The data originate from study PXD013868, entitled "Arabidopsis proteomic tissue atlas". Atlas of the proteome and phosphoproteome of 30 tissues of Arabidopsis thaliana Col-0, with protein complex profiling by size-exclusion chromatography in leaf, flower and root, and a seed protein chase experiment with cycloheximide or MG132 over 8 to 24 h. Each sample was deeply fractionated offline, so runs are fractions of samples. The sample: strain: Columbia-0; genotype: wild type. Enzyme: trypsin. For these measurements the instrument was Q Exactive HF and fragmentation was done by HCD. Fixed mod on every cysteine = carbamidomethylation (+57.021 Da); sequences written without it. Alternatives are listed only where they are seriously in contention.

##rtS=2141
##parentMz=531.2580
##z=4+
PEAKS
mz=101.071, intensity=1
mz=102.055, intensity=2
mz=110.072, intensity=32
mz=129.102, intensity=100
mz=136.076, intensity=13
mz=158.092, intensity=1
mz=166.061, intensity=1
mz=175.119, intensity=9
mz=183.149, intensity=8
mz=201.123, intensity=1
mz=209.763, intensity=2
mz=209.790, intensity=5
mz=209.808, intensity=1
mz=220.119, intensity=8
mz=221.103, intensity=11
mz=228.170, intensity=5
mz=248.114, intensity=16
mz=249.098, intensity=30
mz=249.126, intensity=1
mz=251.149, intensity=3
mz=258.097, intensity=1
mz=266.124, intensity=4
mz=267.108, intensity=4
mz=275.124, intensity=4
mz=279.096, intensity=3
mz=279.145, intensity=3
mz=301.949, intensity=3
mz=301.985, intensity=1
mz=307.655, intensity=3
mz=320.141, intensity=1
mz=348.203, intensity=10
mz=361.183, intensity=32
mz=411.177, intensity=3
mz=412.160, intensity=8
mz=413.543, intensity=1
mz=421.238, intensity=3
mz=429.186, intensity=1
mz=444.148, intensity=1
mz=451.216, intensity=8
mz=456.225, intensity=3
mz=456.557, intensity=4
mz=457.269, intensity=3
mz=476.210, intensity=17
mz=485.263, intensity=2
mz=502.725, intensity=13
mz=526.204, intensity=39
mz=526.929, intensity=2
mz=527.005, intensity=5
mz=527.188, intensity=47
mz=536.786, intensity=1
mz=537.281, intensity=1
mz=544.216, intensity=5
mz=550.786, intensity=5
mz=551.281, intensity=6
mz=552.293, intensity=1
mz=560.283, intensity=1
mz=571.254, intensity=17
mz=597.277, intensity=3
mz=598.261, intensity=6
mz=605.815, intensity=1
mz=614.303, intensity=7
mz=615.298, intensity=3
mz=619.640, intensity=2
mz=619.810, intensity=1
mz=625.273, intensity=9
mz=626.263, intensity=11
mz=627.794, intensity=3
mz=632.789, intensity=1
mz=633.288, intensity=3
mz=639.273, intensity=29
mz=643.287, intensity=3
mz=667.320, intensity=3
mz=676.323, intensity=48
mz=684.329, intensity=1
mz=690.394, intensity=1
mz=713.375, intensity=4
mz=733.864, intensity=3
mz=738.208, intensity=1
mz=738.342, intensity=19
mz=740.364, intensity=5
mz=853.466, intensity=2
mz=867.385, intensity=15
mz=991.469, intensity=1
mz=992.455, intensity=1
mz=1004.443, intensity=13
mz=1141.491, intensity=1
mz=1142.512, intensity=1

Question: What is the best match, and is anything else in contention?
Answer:
1) QHYDVKPIHHEVYDGER: 0.99

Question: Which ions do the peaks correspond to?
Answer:
  101.071 a1+
  102.055 immonium E
  110.072 immonium H
  136.076 immonium Y
  158.092 y1-NH3+
  175.119 y1+
  228.170 internal VK
  248.114 b2-H2O+
  249.098 b2-NH3+
  251.149 internal IH
  266.124 b2+
  267.108 internal HE
  275.124 internal HH
  279.096 internal YD
  320.141 y5++
  348.203 internal PIH
  361.183 y3+
  411.177 b3-H2O+
  412.160 b3-NH3+
  429.186 b3+
  451.216 y11+++
  476.210 y4+
  485.263 internal PIHH
  502.725 y8++
  526.204 b4-H2O+
  527.005 precursor-NH3++++
  527.188 b4-NH3+
  544.216 b4+
  550.786 b9-H2O++
  551.281 b9-NH3++
  571.254 y9++
  614.303 internal PIHHE
  619.640 y15+++
  619.810 b10-NH3++
  625.273 b5-H2O+
  626.263 b5-NH3+
  627.794 y10++
  639.273 y5+
  643.287 b5+
  667.320 y11-H2O++
  676.323 y11++
  684.329 b11-NH3++
  713.375 internal PIHHEV
  733.864 b12-NH3++
  738.342 y6+
  740.364 y12++
  867.385 y7+
  1004.443 y8+
  1141.491 y9+

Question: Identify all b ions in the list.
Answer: b2, b3, b4 and b5.

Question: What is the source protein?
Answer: Cyclase-like protein 3 (CYCLASE3, Q94LA9), residues 39 to 55; number of other genes with the same peptide: 3.

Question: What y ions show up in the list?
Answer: y1, y3, y4, y5, y6, y7, y8, y9, y10, y11, y12 and y15.

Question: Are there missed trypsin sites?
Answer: Missed cleavages: none.